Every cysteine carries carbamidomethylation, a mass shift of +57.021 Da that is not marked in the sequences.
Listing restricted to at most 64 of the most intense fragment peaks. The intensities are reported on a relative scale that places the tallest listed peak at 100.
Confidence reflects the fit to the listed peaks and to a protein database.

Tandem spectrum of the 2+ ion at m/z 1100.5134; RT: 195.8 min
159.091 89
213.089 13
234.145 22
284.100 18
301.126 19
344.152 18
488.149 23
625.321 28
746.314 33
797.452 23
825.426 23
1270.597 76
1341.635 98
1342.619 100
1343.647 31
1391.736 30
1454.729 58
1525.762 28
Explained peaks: 1341.635 y13, 159.091 Imm-W, 1270.597 y12, 1454.729 y14, 746.314 b7, 625.321 y5, 1525.762 y15, 825.426 y7, 234.145 y2
Top hit: SEWNSAAIAGDMAASLYDLSK
Match confidence: probable, 90%
Mass error: -1.4 ppm
Explained intensity: 62%
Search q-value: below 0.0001
Source protein: Bifunctional chorismate mutase/prephenate dehydratase (pheA, Q9HZ67)
Protein's organism: Pseudomonas aeruginosa
Residues the ladder does not order: S1-A6, G10-A14, S15-L16, Y17-L19, S20-K21

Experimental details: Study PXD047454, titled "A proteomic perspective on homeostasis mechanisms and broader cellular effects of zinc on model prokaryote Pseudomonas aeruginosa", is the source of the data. This sample is of Pseudomonas aeruginosa PAO1 origin. Conditions of this sample: material: cells; medium: M9 minimal medium; time: 16 h (mid-log phase). Protein cleavage by trypsin. The instrument in this experiment was Q Exactive.